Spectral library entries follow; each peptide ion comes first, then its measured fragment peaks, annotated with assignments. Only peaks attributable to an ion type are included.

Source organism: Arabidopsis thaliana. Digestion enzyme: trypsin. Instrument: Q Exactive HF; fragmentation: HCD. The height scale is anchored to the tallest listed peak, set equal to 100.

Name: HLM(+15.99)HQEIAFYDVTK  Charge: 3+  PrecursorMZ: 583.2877
101.071 15 Q immonium
102.055 12 E immonium
110.072 56 H immonium
120.081 49 F immonium
129.102 68 y1-18
130.086 33 y1-17
136.076 52 Y immonium
147.113 49 y1
173.129 9 internal-VT-28
183.112 10 internal-VT-18
201.123 29 internal-VT
248.161 35 y2
251.151 16 b2
332.155 42 b5^2
347.230 13 y3
396.677 100 b6^2
426.167 26 internal-FYD
453.222 26 b7^2
488.737 8 b8^2
535.247 13 b4
701.323 13 b11^2
792.350 11 b6
843.422 67 y7
Estimated confidence: 0.99

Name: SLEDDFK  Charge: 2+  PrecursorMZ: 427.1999
102.055 2 E immonium
120.081 25 F immonium
129.103 12 y1-18
130.086 5 y1-17
147.113 11 y1
173.128 100 a2
201.123 16 b2
294.181 25 y2
342.092 2 internal-EDD-18
360.105 7 internal-EDD
409.207 5 y3
524.234 9 y4
635.261 12 y5-18
653.277 47 y5
766.368 2 y6
Estimated confidence: 0.99

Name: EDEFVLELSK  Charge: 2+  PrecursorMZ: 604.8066
102.055 24 a1
120.081 86 F immonium
129.102 27 y1-18
130.086 12 y1-17
147.113 20 y1
173.128 9 internal-LS-28
201.122 8 internal-LS
213.159 3 internal-VL
215.139 5 internal-LE-28
216.135 4 y2-18
217.082 18 a2
219.150 15 internal-FV-28
227.066 43 b2-18
234.145 37 y2
243.133 15 internal-LE
245.076 28 b2
247.143 3 internal-FV
249.123 4 internal-EF-28
277.119 17 internal-EF
342.202 9 internal-VLE
347.229 33 y3
356.109 40 b3-18
374.120 9 b3
392.147 3 internal-DEF
458.260 10 y4-18
476.272 39 y4
489.270 8 internal-EFVL
503.178 29 b4-18
589.355 100 y5
602.244 9 b5-18
688.425 55 y6
835.491 38 y7
946.519 3 y8-18
964.536 17 y8
Estimated confidence: 0.99

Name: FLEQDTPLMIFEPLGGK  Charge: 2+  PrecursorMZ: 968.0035
120.082 29 F immonium
147.114 5 y1
233.165 64 a2
244.093 7 internal-QD
261.159 55 b2
355.126 7 internal-EQD-18
373.136 8 internal-EQD
390.202 12 b3
471.293 100 y5
600.335 7 y6
734.334 10 b6
747.404 30 y7
860.488 24 y8
1201.661 77 y11
1302.714 10 y12
Estimated confidence: 0.99